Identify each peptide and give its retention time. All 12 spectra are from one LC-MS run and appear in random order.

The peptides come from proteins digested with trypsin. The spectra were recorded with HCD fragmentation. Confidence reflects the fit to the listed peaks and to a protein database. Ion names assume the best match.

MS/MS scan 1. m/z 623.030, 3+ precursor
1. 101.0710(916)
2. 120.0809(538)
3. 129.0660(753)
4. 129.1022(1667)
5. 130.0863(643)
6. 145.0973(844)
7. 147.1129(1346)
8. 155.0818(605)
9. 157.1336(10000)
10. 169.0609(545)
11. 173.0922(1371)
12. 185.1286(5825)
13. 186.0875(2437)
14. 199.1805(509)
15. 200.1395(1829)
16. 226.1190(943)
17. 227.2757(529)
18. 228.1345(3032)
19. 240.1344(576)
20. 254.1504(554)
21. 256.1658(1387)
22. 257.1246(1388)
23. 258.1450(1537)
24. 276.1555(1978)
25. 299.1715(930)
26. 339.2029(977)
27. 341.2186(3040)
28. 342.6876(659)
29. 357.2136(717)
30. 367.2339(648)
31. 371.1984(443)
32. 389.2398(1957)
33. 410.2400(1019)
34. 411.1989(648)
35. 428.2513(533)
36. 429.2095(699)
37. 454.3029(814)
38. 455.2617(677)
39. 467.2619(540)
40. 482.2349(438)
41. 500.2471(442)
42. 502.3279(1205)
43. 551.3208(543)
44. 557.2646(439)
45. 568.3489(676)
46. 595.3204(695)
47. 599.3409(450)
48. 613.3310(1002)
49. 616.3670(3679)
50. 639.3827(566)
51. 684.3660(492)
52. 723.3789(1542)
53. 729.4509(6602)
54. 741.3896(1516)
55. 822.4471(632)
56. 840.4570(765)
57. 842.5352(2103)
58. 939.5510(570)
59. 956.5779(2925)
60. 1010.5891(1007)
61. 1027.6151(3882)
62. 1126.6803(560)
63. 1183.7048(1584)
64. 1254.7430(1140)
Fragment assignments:
147.1129: y1
276.1555: y2
389.2398: y3
502.3279: y4
616.3670: y5
729.4509: y6
842.5352: y7
956.5779: y8
1027.6151: y9
1126.6803: y10
1183.7048: y11
1254.7430: y12
185.1286: b2
256.1658: b3
357.2136: b4
428.2513: b5
613.3310: b7
684.3660: b8
741.3896: b9
840.4570: b10
129.1022: y1-H2O
130.0863: y1-NH3
258.1450: y2-H2O
599.3409: y5-NH3
939.5510: y8-NH3
1010.5891: y9-NH3
339.2029: b4-H2O
410.2400: b5-H2O
467.2619: b6-H2O
595.3204: b7-H2O
723.3789: b9-H2O
822.4471: b10-H2O
157.1336: a2
129.0660: internal AG
145.0973: internal AT-CO
155.0818: internal AT-H2O
173.0922: internal AT
186.0875: internal GQ
200.1395: internal NL-CO
228.1345: internal NL
257.1246: internal AGQ
299.1715: internal ANL
341.2186: internal NLL
454.3029: internal LLNL
455.2617: internal NLLN
101.0710: immonium Q
Possible peptides:
- ALATAGQAGVANLLNLIEK: 99%
Retention time: 75.7 min

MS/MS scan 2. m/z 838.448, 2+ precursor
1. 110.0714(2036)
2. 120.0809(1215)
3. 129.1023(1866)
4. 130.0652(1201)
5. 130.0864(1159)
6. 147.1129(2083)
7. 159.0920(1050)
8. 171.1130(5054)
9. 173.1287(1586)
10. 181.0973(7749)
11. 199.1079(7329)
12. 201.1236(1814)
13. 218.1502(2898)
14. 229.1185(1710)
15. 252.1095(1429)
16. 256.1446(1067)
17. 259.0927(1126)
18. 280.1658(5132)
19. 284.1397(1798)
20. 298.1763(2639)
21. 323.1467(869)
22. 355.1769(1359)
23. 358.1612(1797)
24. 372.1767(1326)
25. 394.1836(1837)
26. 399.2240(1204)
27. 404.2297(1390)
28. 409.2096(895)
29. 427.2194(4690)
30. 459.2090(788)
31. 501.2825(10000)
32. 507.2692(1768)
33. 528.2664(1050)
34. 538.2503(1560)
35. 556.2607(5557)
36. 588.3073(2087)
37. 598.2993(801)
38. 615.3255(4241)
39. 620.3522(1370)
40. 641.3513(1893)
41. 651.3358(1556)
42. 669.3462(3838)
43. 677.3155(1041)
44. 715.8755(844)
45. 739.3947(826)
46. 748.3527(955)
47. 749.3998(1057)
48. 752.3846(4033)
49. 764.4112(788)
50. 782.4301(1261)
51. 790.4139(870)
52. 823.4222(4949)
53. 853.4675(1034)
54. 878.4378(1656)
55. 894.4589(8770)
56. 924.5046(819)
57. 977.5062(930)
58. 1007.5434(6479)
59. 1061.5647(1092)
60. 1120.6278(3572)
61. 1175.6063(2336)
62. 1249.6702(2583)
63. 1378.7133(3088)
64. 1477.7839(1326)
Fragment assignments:
147.1129: y1
218.1502: y2
404.2297: y3
501.2825: y4
615.3255: y5
752.3846: y6
823.4222: y7
894.4589: y8
1007.5434: y9
1120.6278: y10
1249.6702: y11
1378.7133: y12
1477.7839: y13
739.3947: y13++
199.1079: b2
298.1763: b3
427.2194: b4
556.2607: b5
669.3462: b6
782.4301: b7
853.4675: b8
924.5046: b9
1061.5647: b10
1175.6063: b11
588.3073: b11++
129.1023: y1-H2O
130.0864: y1-NH3
201.1236: y2-NH3
598.2993: y5-NH3
181.0973: b2-H2O
280.1658: b3-H2O
409.2096: b4-H2O
538.2503: b5-H2O
651.3358: b6-H2O
171.1130: a2
399.2240: a4
528.2664: a5
641.3513: a6
229.1185: internal VE
252.1095: internal HN
256.1446: internal PW-CO
259.0927: internal EE
284.1397: internal PW
323.1467: internal AHN
355.1769: internal PWA
358.1612: internal VEE
372.1767: internal EEL
394.1836: internal AAHN
459.2090: internal TVEE
110.0714: immonium H
159.0920: immonium W
Possible peptides:
- PTVEELLAAHNPWAK: 99%
Retention time: 77.6 min

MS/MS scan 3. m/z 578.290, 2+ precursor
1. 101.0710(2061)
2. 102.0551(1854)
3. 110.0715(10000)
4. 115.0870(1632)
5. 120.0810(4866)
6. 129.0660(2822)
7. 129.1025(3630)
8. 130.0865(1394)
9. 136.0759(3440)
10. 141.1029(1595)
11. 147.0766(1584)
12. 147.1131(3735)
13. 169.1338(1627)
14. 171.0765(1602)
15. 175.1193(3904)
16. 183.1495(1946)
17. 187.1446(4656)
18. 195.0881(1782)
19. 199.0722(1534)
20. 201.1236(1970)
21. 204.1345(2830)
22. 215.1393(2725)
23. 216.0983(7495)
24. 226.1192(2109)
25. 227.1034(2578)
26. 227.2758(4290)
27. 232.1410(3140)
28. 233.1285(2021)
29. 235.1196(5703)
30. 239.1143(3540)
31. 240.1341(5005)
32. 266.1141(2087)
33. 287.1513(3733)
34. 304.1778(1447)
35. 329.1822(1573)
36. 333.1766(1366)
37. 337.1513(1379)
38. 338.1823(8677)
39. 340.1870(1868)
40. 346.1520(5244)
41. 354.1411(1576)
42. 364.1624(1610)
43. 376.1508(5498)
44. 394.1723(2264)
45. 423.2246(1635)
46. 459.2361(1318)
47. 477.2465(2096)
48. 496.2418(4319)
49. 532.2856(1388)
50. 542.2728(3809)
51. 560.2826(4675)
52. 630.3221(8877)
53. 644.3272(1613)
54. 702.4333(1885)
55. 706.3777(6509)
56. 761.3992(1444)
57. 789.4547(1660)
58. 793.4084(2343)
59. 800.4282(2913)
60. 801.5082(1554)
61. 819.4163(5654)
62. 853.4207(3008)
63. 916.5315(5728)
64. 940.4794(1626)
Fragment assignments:
147.1131: y1
204.1345: y2
333.1766: y3
496.2418: y4
706.3777: y6
793.4084: y7
940.4794: y8
216.0983: b2
129.1025: y1-H2O
130.0865: y1-NH3
199.0722: b2-NH3
102.0551: immonium E
120.0810: immonium F
136.0759: immonium Y
Possible peptides:
- TNFSPIYEGK: 99%
Retention time: 25.9 min

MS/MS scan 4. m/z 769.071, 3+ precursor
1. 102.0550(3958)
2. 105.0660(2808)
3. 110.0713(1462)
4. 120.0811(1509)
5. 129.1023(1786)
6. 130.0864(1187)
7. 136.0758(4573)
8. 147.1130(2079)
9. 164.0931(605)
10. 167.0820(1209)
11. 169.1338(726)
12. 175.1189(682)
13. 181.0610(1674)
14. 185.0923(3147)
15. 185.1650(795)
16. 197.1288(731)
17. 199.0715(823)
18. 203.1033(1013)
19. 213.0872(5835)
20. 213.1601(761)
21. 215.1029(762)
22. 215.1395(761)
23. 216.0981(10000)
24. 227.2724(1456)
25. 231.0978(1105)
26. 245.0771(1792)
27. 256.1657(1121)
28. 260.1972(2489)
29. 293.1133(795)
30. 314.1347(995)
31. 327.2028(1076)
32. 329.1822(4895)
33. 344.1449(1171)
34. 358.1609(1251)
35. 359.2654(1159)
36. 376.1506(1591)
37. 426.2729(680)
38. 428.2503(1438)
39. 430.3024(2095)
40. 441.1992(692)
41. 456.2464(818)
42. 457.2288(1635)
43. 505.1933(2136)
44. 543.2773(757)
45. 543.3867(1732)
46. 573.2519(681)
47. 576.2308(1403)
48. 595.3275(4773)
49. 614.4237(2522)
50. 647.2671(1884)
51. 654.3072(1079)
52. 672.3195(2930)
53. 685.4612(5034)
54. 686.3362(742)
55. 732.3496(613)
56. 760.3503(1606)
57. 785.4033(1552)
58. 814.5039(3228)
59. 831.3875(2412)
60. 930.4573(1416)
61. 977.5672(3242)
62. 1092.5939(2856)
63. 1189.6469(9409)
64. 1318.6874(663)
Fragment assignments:
147.1130: y1
260.1972: y2
359.2654: y3
430.3024: y4
543.3867: y5
614.4237: y6
685.4612: y7
814.5039: y8
977.5672: y9
1092.5939: y10
1189.6469: y11
595.3275: y11++
1318.6874: y12
216.0981: b2
329.1822: b3
428.2503: b4
543.2773: b5
672.3195: b6
785.4033: b7
129.1023: y1-H2O
130.0864: y1-NH3
199.0715: b2-NH3
654.3072: b6-H2O
185.0923: internal PD-CO
185.1650: internal LV-CO
197.1288: internal IT-H2O
203.1033: internal TT
213.0872: internal PD
213.1601: internal LV
215.1029: internal VD
215.1395: internal IT
231.0978: internal TE
245.0771: internal DE
256.1657: internal AAL
293.1133: internal YE
327.2028: internal AALA
344.1449: internal VDE
358.1609: internal DEI
376.1506: internal PDY
456.2464: internal QLVD
457.2288: internal LVDE
505.1933: internal EPDY
576.2308: internal PDYEA
647.2671: internal PDYEAA
102.0550: immonium E
136.0758: immonium Y
Possible peptides:
- SQLVDEITTEPDYEAALAVLK: 90%
Retention time: 75.1 min

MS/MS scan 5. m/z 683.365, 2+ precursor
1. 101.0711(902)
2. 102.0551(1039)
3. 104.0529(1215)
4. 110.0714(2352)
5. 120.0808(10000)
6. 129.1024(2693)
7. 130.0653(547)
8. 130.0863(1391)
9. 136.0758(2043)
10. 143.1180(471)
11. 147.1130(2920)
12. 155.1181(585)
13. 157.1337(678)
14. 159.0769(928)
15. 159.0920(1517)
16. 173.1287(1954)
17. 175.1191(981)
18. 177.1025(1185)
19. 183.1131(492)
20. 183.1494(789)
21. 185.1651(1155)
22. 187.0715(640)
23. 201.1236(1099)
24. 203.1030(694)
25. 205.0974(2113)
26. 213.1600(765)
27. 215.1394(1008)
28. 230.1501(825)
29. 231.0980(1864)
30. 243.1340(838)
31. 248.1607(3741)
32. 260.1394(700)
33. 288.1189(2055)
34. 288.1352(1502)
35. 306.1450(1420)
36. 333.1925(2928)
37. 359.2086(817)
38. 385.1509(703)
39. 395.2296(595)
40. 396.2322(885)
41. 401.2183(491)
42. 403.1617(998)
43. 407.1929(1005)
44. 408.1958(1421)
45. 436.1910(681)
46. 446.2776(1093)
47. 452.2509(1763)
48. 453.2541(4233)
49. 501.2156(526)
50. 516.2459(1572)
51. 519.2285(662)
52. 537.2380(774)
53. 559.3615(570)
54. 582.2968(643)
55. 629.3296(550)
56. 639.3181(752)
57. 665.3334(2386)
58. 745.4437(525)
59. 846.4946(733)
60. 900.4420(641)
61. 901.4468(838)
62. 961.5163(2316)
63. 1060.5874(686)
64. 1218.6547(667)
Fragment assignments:
147.1130: y1
333.1925: y2
446.2776: y3
559.3615: y4
745.4437: y5
846.4946: y6
961.5163: y7
1060.5874: y8
1218.6547: y10
205.0974: b2
306.1450: b3
129.1024: y1-H2O
130.0863: y1-NH3
288.1352: b3-H2O
177.1025: a2
385.1509: internal DTW-H2O
401.2183: internal TWL
403.1617: internal DTW
516.2459: internal DTWL
120.0808: immonium F
159.0920: immonium W
Possible peptides:
- FGTVDTWLIWK: 99%
Retention time: 70.8 min

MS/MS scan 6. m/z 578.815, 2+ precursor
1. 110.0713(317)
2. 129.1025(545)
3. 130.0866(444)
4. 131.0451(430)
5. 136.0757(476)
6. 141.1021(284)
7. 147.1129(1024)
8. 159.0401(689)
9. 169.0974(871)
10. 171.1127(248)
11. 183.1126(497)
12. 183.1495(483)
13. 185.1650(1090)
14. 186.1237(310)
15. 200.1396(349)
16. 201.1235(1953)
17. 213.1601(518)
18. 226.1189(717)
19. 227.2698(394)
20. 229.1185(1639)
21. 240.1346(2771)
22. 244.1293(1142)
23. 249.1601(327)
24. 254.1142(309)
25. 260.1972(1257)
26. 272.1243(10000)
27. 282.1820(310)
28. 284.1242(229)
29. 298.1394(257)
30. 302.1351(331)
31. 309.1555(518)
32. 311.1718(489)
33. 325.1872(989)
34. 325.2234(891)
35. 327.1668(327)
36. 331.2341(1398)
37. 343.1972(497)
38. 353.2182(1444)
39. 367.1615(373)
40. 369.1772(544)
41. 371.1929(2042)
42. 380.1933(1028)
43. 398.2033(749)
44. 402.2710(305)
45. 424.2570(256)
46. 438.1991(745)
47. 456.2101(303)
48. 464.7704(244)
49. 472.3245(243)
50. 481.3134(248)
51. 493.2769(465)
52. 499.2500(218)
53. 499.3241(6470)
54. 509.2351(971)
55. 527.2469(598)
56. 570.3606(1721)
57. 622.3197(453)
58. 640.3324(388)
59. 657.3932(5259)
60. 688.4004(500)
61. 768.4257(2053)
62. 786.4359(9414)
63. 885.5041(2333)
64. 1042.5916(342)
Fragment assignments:
147.1129: y1
260.1972: y2
331.2341: y3
402.2710: y4
499.3241: y5
570.3606: y6
657.3932: y7
786.4359: y8
885.5041: y9
159.0401: b1
272.1243: b2
371.1929: b3
129.1025: y1-H2O
130.0866: y1-NH3
768.4257: y8-H2O
254.1142: b2-H2O
131.0451: a1
244.1293: a2
343.1972: a3
141.1021: internal AP-CO
169.0974: internal AP
185.1650: internal LV-CO
201.1235: internal VE-CO
213.1601: internal LV
229.1185: internal VE
240.1346: internal APA
311.1718: internal APAA
327.1668: internal SAPA
353.2182: internal PAAL
Possible peptides:
- (carb)-DLVESAPAALK: 85%
Retention time: 46.1 min

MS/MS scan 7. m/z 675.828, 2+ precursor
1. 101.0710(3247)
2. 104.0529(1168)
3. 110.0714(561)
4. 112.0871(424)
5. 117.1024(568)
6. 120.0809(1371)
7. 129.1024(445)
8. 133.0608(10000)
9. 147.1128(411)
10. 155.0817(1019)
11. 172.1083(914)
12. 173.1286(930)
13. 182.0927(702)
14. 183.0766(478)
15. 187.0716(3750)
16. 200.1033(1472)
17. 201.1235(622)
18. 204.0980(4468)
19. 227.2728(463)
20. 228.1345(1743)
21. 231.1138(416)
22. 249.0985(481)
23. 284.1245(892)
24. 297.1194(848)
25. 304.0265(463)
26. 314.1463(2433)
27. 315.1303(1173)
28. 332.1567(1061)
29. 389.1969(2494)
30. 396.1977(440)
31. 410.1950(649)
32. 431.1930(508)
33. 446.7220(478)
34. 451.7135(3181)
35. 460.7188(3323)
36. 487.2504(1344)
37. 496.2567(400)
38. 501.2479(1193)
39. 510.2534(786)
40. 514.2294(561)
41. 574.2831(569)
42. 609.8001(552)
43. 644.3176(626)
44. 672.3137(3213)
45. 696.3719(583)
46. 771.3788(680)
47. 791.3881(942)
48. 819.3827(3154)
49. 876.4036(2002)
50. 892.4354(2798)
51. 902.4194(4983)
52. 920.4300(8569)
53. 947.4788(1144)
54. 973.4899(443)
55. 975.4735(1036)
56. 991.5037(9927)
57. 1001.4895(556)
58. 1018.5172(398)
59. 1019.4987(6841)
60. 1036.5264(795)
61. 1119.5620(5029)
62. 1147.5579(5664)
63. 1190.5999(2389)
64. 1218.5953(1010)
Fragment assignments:
133.0608: y1
204.0980: y2
332.1567: y3
389.1969: b3
672.3137: b6
819.3827: b7
410.1950: b7++
920.4300: b8
460.7188: b8++
1019.4987: b9
510.2534: b9++
1147.5579: b10
574.2831: b10++
1218.5953: b11
609.8001: b11++
187.0716: y2-NH3
314.1463: y3-H2O
315.1303: y3-NH3
902.4194: b8-H2O
451.7135: b8-H2O++
1001.4895: b9-H2O
501.2479: b9-H2O++
644.3176: a6
791.3881: a7
892.4354: a8
991.5037: a9
1119.5620: a10
1190.5999: a11
155.0817: internal PG
172.1083: internal QA-CO
173.1286: internal TV-CO
200.1033: internal QA
201.1235: internal TV
228.1345: internal VQ
284.1245: internal PGE
431.1930: internal PGEF
101.0710: immonium Q
104.0529: immonium M
112.0871: immonium R-NH3
120.0809: immonium F
Possible peptides:
- MTRPGEFTVQAN: 99%
Retention time: 23.3 min

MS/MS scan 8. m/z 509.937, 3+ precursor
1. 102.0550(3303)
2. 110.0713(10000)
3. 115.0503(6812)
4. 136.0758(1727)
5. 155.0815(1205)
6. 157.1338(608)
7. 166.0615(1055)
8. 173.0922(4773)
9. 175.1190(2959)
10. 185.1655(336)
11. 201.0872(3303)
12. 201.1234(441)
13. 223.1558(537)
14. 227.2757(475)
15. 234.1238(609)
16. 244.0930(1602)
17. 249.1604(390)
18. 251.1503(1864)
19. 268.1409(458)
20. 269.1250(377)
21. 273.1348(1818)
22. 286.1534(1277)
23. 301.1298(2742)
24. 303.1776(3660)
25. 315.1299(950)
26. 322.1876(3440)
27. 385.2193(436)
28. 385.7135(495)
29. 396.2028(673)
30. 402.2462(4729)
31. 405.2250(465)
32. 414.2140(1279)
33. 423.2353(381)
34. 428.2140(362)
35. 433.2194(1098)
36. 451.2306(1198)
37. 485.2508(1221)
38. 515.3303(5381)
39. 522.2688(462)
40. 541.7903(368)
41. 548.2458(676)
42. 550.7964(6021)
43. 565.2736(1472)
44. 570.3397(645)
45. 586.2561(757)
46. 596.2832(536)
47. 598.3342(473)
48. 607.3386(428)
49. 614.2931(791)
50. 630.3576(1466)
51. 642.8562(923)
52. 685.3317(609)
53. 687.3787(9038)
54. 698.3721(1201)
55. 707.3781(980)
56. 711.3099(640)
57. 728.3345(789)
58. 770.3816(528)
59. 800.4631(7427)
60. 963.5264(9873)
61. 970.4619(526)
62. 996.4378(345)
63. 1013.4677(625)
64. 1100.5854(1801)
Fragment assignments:
175.1190: y1
303.1776: y2
402.2462: y3
515.3303: y4
630.3576: y5
687.3787: y6
800.4631: y7
963.5264: y8
1100.5854: y9
550.7964: y9++
607.3386: y10++
405.2250: y10+++
642.8562: y11++
707.3781: y12++
115.0503: b1
244.0930: b2
315.1299: b3
428.2140: b4
565.2736: b5
728.3345: b6
1013.4677: b9
286.1534: y2-NH3
385.2193: y3-NH3
541.7903: y9-H2O++
598.3342: y10-H2O++
698.3721: y12-H2O++
173.0922: internal EA-CO
201.0872: internal EA
223.1558: internal IH-CO
251.1503: internal IH
273.1348: internal HY-CO
301.1298: internal HY
322.1876: internal AIH
414.2140: internal IHY
451.2306: internal EAIH
485.2508: internal AIHY
102.0550: immonium E
110.0713: immonium H
136.0758: immonium Y
Possible peptides:
- (carb)-AEAIHYIGDLVQR: 85%
Retention time: 61.6 min

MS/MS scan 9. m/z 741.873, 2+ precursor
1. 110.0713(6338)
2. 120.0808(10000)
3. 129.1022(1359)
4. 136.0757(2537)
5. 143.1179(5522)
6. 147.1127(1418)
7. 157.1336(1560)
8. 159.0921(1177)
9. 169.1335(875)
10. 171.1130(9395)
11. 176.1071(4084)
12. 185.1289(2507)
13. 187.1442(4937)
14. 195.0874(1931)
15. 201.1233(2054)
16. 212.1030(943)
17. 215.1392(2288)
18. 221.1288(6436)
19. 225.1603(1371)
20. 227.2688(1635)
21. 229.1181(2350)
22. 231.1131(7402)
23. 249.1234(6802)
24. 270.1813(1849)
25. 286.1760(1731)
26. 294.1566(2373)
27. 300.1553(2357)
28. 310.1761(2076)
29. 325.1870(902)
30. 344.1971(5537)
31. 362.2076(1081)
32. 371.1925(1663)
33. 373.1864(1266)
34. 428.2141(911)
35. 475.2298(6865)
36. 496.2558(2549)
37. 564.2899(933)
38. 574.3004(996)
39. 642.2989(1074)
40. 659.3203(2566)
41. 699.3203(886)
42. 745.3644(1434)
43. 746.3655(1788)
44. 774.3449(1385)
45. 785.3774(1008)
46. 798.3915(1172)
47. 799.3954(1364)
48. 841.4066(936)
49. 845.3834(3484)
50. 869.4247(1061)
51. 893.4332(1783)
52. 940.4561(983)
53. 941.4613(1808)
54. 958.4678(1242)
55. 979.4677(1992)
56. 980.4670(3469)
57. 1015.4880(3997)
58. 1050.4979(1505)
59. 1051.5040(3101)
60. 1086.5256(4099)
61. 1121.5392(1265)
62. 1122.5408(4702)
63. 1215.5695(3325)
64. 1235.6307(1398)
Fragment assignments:
475.2298: y4
574.3004: y5
745.3644: y7
373.1864: y7++
979.4677: y9
1050.4979: y10
1121.5392: y11
249.1234: b2
362.2076: b3
231.1131: b2-H2O
344.1971: b3-H2O
564.2899: b11-H2O++
221.1288: a2
286.1760: internal TIA
294.1566: internal VHG
110.0713: immonium H
120.0808: immonium F
136.0757: immonium Y
Possible peptides:
- FTIAASFGNVHGVY: 99%
Retention time: 55.2 min

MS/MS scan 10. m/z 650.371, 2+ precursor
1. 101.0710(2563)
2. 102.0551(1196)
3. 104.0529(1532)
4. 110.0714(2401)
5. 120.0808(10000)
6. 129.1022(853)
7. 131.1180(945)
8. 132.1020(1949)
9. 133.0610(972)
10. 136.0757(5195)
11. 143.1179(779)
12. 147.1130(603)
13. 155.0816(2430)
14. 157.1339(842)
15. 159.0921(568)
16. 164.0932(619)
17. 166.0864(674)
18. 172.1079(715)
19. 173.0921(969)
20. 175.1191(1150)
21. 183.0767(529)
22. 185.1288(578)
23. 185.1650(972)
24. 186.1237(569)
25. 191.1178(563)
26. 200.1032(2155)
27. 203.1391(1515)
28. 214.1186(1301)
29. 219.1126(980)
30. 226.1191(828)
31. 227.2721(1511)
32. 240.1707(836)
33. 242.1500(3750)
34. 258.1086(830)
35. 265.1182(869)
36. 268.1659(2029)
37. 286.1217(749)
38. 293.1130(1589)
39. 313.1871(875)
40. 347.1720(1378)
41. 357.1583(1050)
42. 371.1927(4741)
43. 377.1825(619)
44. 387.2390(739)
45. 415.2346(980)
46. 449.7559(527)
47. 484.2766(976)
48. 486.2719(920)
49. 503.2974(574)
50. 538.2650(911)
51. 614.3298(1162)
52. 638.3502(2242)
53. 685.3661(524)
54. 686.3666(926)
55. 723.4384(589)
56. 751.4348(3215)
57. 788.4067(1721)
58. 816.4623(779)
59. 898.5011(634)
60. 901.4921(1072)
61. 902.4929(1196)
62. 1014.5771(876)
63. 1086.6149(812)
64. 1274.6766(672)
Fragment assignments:
132.1020: y1
203.1391: y2
816.4623: y8
242.1500: b2
371.1927: b3
484.2766: b4
638.3502: b6
751.4348: b7
898.5011: b8
185.1288: y2-H2O
313.1871: y3-H2O
723.4384: a7
268.1659: internal LPG
347.1720: internal FAQ
415.2346: internal PGIF
486.2719: internal PGIFA
614.3298: internal PGIFAQ
101.0710: immonium Q
102.0551: immonium E
120.0808: immonium F
Possible peptides:
- IQELPGIFAQAL: 99%
Retention time: 77.2 min

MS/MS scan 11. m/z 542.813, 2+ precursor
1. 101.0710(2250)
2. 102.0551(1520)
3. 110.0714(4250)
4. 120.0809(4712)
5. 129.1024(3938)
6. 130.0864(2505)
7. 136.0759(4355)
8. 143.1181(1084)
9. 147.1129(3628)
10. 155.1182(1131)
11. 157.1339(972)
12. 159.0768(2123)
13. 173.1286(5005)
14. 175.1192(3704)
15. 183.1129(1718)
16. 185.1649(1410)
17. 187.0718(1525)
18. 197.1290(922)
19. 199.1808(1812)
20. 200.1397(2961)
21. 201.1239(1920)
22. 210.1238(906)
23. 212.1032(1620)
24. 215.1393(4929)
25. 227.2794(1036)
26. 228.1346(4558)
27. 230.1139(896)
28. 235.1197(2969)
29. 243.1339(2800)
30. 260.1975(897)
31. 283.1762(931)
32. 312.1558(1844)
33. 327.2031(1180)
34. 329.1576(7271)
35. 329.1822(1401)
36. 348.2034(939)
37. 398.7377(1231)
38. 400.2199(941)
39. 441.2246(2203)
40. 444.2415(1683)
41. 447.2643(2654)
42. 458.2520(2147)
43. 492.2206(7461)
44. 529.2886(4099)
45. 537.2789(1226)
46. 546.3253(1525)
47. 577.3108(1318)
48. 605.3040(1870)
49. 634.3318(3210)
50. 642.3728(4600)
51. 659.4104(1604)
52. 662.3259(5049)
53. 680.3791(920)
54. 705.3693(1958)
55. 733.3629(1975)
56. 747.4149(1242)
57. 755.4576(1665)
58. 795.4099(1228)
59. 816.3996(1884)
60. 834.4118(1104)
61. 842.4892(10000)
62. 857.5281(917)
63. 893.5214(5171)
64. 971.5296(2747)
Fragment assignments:
175.1192: y1
458.2520: y3
529.2886: y4
642.3728: y5
755.4576: y6
842.4892: y7
971.5296: y8
243.1339: b2
441.2246: y3-NH3
312.1558: b3-H2O
215.1393: a2
102.0551: immonium E
Possible peptides:
- IESLLAPWR: 99%
Retention time: 50.0 min

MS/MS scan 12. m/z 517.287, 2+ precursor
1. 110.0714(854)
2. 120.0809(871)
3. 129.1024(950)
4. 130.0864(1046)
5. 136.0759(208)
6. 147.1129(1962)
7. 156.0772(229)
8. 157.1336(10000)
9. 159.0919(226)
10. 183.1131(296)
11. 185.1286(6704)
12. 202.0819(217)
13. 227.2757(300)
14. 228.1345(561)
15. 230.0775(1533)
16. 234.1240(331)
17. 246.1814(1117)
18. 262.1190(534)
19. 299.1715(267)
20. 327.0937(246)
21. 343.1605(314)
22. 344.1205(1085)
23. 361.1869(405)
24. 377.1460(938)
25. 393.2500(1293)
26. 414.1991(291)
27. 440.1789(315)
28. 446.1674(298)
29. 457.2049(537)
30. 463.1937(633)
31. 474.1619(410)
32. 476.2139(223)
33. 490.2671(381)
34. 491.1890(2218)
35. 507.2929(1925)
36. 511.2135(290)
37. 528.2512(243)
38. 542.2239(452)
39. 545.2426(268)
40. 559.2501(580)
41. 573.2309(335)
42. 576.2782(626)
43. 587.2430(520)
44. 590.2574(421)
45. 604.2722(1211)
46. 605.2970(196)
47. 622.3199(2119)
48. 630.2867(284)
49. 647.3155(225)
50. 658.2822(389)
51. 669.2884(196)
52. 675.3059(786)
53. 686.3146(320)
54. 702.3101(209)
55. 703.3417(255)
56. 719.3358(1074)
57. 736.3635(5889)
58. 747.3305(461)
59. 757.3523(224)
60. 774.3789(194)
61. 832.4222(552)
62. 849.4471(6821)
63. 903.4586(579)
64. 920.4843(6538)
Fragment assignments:
147.1129: y1
246.1814: y2
393.2500: y3
507.2929: y4
622.3199: y5
736.3635: y6
849.4471: y7
920.4843: y8
185.1286: b2
129.1024: y1-H2O
130.0864: y1-NH3
490.2671: y4-NH3
605.2970: y5-NH3
719.3358: y6-NH3
832.4222: y7-NH3
903.4586: y8-NH3
157.1336: a2
202.0819: internal ND-CO
228.1345: internal LN
230.0775: internal ND
234.1240: internal NF-CO
262.1190: internal NF
299.1715: internal ALN
343.1605: internal LND
344.1205: internal NDN
361.1869: internal NFV
377.1460: internal DNF
414.1991: internal ALND
457.2049: internal LNDN
476.2139: internal DNFV
491.1890: internal NDNF
120.0809: immonium F
Possible peptides:
- IALNDNFVK: 99%
Retention time: 36.1 min